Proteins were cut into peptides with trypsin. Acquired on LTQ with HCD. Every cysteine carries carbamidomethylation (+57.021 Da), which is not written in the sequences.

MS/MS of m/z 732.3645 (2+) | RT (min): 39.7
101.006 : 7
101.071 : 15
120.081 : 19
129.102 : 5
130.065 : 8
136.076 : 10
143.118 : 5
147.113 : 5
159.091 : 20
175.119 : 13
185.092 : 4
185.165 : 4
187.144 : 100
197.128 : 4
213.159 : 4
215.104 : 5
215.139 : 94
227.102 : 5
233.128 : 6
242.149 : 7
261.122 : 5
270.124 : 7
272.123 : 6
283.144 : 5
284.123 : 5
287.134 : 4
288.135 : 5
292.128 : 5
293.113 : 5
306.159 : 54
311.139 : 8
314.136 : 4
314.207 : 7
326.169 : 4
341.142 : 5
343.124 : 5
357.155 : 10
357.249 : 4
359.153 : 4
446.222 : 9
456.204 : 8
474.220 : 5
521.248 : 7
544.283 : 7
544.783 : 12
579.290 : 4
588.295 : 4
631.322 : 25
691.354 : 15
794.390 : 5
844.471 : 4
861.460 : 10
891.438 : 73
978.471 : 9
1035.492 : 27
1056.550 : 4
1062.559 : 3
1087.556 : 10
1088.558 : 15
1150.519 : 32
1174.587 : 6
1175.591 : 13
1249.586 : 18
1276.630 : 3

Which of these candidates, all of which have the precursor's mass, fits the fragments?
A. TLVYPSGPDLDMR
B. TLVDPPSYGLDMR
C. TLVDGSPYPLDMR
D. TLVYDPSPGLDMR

Chosen: C (TLVDGSPYPLDMR).

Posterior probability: 99%
Peak assignments:
a2 187.144
b2 215.139
y7 891.438
y2 306.159
y10 1150.519
y9 1035.492
y5 631.322
y11 1249.586
y1 175.119
immonium Y 136.076
y8 978.471
y7^2+ 446.222
b3 314.207
internal PY-28 233.128
internal VDG 272.123
internal VD 215.104
y6 794.390
internal PY 261.122
internal LV-28 185.165
internal VDGS 359.153
internal PLD 326.169
internal SP 185.092
b2-18 197.128
internal LV 213.159